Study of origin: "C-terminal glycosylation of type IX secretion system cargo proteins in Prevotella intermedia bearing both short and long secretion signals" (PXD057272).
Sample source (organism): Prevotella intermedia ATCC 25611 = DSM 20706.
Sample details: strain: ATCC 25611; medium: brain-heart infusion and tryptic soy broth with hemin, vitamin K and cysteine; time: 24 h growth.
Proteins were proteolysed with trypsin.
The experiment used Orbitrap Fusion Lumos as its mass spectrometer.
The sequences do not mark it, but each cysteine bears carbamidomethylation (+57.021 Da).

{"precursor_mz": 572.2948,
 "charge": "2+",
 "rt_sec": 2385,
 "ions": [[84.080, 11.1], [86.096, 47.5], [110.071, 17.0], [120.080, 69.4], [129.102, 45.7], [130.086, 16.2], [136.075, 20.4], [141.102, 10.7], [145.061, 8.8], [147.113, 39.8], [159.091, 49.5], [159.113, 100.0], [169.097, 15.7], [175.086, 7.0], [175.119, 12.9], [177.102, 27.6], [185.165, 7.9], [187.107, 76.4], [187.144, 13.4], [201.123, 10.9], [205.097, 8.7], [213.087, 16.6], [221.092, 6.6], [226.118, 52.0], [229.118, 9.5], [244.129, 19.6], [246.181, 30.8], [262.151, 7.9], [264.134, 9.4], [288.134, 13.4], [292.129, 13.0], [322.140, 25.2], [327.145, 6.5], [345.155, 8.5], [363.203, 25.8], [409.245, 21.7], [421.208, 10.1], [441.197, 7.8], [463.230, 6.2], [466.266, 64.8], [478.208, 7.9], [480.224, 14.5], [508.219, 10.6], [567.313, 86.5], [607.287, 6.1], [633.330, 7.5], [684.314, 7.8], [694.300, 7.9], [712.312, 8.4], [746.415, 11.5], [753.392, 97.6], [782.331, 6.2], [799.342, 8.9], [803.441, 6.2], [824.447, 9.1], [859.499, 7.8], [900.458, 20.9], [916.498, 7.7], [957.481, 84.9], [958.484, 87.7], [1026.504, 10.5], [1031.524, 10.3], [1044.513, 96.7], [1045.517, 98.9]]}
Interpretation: VSGFWTGYVK, probability 99%
Modifications: none | Monoisotopic mass: 1142.5760 Da | Precursor mass error: -0.9 ppm | Precursor neutral mass: 1142.575 Da | Order not shown by the fragments: none
Fragment matches:
immonium K-NH3	84.080
immonium F	120.080
y1-H2O	129.102
y1-NH3	130.086
immonium Y	136.075
internal-SG	145.061
y1	147.113
immonium W	159.091
a2	159.113
b2-H2O	169.097
internal-GF-CO	177.102
b2	187.107
internal-GF	205.097
internal-GY	221.092
b3-H2O	226.118
b3	244.129
y2	246.181
internal-WT	288.134
internal-SGF	292.129
internal-TGY	322.140
internal-WTG-H2O	327.145
internal-WTG	345.155
y3	409.245
internal-TGYV	421.208
y4	466.266
internal-SGFW	478.208
internal-WTGY	508.219
y5	567.313
y6	753.392
y7	900.458
y8	957.481
y8 M+1	958.484
y9-H2O	1026.504
y9	1044.513
y9 M+1	1045.517